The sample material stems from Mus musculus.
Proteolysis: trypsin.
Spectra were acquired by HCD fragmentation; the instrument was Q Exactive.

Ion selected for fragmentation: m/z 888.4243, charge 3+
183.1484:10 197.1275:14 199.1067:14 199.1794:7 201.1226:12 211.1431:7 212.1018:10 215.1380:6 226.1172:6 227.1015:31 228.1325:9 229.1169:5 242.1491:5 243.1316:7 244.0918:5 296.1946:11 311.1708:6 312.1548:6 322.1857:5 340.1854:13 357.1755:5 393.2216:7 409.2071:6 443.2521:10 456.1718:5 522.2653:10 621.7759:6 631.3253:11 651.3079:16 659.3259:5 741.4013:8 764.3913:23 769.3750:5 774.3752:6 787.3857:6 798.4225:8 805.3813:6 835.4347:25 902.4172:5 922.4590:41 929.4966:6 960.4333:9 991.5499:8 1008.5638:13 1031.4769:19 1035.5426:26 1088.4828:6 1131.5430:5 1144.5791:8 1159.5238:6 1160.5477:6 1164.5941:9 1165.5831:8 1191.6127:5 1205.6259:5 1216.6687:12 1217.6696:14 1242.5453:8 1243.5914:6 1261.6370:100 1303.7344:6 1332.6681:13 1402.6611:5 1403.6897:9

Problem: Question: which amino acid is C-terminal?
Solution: Arginine, R.

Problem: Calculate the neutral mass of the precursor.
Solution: From (m/z − 1.00728) × 3 we get 2662.251 Da.

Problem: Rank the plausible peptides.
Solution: LSLESEGAN[Deamidated]EGATAAPELSALEEAFR [probable]

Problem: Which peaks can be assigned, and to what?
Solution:
internal PE-CO: 199.1067
b2: 201.1226
internal LE-CO: 215.1380
internal PE: 227.1015
internal LE: 243.1316
internal GAN[Deamidated]: 244.0918
b3-H2O: 296.1946
y2: 322.1857
internal PEL: 340.1854
y3: 393.2216
y7-H2O++: 409.2071
b4: 443.2521
y4: 522.2653
y11++: 631.3253
y5: 651.3079
b6: 659.3259
y6: 764.3913
b8-H2O: 769.3750
b8: 787.3857
y7: 835.4347
b9: 902.4172
y8: 922.4590
y9: 1035.5426
b11: 1088.4828
b12: 1159.5238
y10: 1164.5941
b13-H2O: 1242.5453
y11: 1261.6370
y12: 1332.6681
b15: 1402.6611
y13: 1403.6897

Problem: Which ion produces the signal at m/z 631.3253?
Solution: The peak at m/z 631.3253 comes from y11++, that is, the last 11 residues (PELSALEEAFR), charge 2+.

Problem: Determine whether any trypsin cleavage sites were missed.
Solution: Zero missed sites.

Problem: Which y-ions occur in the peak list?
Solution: y2, y3, y4, y5, y6, y7, y8, y9, y10, y11, y12 and y13.